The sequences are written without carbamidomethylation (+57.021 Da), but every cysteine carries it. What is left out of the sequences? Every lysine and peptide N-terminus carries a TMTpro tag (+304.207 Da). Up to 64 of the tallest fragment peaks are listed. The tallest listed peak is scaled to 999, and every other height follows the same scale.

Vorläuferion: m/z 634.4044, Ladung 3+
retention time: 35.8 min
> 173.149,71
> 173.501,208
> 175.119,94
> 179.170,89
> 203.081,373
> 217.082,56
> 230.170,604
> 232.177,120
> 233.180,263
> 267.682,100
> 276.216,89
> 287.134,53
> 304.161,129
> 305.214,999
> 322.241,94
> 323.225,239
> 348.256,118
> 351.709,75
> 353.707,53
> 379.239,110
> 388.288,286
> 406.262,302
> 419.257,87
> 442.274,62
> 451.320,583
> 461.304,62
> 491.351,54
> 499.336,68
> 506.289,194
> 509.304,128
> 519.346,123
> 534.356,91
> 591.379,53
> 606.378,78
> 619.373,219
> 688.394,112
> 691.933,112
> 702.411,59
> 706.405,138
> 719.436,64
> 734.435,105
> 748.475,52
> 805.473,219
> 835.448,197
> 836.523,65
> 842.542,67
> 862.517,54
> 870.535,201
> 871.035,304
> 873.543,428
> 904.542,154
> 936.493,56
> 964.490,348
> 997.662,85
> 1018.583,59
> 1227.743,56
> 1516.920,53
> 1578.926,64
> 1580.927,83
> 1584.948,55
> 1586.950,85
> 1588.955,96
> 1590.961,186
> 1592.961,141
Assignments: y1+ = 451.320 | y3+ = 997.662 | y3++ = 499.336 | y7++ = 691.933 | y8++ = 748.475 | b1+ = 406.262 | b2+ = 519.346 | b3+ = 606.378 | b4+ = 734.435 | b5+ = 805.473 | b6+ = 904.542 | b7+ = 1018.583 | a2+ = 491.351 | intact tag = 305.214
Possible peptides:
  TISQAVNKK	99%
PTMs: only the fixed ones
Elemental formula: C66[13C]21H152N16[15N]6O23
Theoretical neutral mass: 1900.1927 Da
Precursor mass error: -0.7 ppm
Explained intensity: 30%
Bonds covered: 8 of 8
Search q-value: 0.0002
Observed mass: 1900.191 Da
Stretches of unproven order: none

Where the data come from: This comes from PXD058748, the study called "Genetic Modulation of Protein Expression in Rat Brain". This sample is of Rattus norvegicus origin. Recorded for this sample: material: whole brain. enzyme=trypsin. Mass spectrometer Orbitrap Fusion, fragmentation HCD.